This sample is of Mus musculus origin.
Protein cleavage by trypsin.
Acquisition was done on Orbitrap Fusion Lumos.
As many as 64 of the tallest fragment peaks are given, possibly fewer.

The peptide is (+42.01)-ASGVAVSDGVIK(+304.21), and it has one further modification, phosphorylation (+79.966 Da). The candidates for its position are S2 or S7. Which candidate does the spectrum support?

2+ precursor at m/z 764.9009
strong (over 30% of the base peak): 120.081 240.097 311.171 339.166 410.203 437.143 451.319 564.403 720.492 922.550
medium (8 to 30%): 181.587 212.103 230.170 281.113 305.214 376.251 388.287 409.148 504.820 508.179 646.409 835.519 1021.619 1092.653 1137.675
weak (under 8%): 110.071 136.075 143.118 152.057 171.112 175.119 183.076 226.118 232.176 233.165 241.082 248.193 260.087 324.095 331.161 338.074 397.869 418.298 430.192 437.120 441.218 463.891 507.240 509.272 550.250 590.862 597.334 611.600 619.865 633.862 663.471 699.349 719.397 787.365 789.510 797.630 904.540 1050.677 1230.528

The site is S2, and the peptide is written (+42.01)-AS(+79.97)GVAVSDGVIK(+304.21). On the basis of b4 at 437.143, b5 at 508.179 and y6 at 922.550, the site that fits is S2, not S7.

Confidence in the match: 0.99
Peaks accounted for:
143.118	internal VA-CO
171.112	internal VA
183.076	b2-H3PO4
240.097	b3-H3PO4
260.087	internal SDG
305.214	tag ion
324.095	internal S(+79.97)GV
338.074	b3
339.166	b4-H3PO4
409.148	a4
410.203	b5-H3PO4
437.143	b4
451.319	y1
508.179	b5
509.272	b6-H3PO4
564.403	y2
663.471	y3
720.492	y4
835.519	y5
904.540	y6-H2O
922.550	y6
1021.619	y7
1092.653	y8